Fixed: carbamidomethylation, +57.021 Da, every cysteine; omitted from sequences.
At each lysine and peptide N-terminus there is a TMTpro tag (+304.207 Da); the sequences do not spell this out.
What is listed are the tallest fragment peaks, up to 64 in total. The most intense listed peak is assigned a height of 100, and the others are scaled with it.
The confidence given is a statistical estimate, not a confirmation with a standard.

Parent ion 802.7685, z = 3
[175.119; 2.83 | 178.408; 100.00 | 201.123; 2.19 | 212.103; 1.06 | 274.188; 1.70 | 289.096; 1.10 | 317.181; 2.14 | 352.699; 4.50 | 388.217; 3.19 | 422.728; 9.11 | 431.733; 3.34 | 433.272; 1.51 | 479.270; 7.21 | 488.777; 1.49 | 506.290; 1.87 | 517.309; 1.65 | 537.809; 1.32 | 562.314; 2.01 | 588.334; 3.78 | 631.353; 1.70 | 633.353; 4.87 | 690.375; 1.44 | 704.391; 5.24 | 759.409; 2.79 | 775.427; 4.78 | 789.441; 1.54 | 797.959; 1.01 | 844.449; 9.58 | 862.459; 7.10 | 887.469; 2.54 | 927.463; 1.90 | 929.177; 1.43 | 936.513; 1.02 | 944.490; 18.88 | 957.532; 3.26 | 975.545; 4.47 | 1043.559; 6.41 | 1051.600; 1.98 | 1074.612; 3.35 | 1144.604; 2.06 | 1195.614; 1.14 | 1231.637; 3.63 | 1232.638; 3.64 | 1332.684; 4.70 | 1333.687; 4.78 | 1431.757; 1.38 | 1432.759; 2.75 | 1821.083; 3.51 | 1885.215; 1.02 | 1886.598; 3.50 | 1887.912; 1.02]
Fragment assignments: y1 175.119, y2 274.188, b1 433.272, y5 517.309, b2 562.314, y6 631.353, b3 633.353, b4 704.391, y7 759.409, b5 775.427, b6-H2O 844.449, b6 862.459, y8 887.469, y9-NH3 927.463, y9 944.490, b7-H2O 957.532, b7 975.545, y10 1043.559, b8 1074.612, y11 1144.604, y12 1231.637, y12 M+1 1232.638, y13 1332.684, y13 M+1 1333.687, y14 1431.757
First choice: QEAAASLVTSTVGQQNGSVVR
Match confidence: high, 99%
Also possible: nothing close
Formula: C94[13C]7H173N29[15N]2O36
Monoisotopic mass: 2405.2835 Da
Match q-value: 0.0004
From protein: Host cell factor 1 (HCFC1, P51610)
Protein's organism: Homo sapiens
Neutral mass: 2405.284 Da
Order taken from the database: G17-V19

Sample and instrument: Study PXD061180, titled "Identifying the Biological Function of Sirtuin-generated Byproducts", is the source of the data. Material from Homo sapiens was analysed. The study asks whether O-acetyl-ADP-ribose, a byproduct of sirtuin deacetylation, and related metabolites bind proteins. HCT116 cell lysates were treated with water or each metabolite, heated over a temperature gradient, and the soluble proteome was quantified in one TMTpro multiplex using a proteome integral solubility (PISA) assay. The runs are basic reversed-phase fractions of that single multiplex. Recorded for this sample: strain: HCT116; material: cell lysate; extract: soluble fraction after 48-58 °C heat gradient; multiplexed treatments: water control, O-acetyl-ADP-ribose, ADP-ribose, nicotinamide, NAD, AMP (1 mM each). The peptides come from proteins digested with trypsin. Recorded with HCD fragmentation (instrument: Orbitrap Fusion Lumos).